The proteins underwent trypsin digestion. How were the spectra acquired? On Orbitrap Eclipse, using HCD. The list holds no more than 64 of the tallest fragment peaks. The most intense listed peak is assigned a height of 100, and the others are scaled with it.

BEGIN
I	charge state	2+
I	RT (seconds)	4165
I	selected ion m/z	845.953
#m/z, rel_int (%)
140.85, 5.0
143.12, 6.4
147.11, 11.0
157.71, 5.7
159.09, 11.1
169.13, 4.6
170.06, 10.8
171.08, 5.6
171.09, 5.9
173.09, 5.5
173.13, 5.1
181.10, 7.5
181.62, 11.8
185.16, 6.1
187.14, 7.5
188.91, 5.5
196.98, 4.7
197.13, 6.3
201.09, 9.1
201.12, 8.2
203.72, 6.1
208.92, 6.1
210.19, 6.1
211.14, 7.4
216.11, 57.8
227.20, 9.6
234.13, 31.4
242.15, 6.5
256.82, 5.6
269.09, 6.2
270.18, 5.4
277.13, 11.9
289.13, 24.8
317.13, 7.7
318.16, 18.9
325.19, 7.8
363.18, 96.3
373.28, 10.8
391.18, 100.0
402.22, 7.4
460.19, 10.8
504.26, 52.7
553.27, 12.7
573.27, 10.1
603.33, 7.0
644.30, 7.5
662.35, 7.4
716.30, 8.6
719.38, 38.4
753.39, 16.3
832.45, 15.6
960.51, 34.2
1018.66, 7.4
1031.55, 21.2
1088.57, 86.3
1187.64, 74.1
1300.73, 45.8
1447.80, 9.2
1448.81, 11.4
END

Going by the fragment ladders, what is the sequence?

Precursor record: m/z 845.953 | charge 2+ | neutral mass 1689.891 Da.

y series read C-terminus first; origin at water plus a proton (19.018):
y1 147.11: +128.09 = K
y3 373.28: +226.17 = a gap consistent with L/I + L/I
y5 662.35: +289.07 = perhaps C(+57.02) + E (order unknown)
y6 719.38: +57.03 = G
y7 832.45: +113.07 = L/I
y(n) 960.51: +128.06 = perhaps Q, or A + G (order unknown)
y(n) 1031.55: +71.04 = A
y(n) 1088.57: +57.02 = G
y(n) 1187.64: +99.07 = V
y(n) 1300.73: +113.09 = L/I
y(n) 1447.80: +147.07 = F
From: last y ion; to: whole peptide (MH+); difference: 243.10 = W with the terminal +57.02

b ladder, read from the N-terminal end, beginning with a proton (1.007):
b(n) 391.18: +390.17 = a stretch of undetermined residues
b(n) 504.26: +113.08 = L/I
b(n) 603.33: +99.07 = V

That gives (+57.02)-WFLVGA[gap 128.06]LG[gap 289.07][gap 226.17]K; these steps do not settle the rest. Read L as L or I.

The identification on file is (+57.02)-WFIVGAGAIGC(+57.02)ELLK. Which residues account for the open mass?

128.06 = GA (calculated 128.059)
289.07 = C(+57.02)E (calculated 289.073)
226.17 = LL (calculated 226.168)
The whole peptide comes to 1689.891 Da, against 1689.891 measured.

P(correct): 0.85
Labelled peaks: 147.11: y1, 159.09: imm. W, 216.11: a1, 242.15: int GAI, 270.18: int IVG, 363.18: a2, 373.28: y3, 391.18: b2, 460.19: int IGC(+57.02)E, 504.26: b3, 603.33: b4, 662.35: y5, 719.38: y6, 832.45: y7, 960.51: y9, 1031.55: y10, 1088.57: y11, 1187.64: y12, 1300.73: y13, 1447.80: y14, 1448.81: y14 13C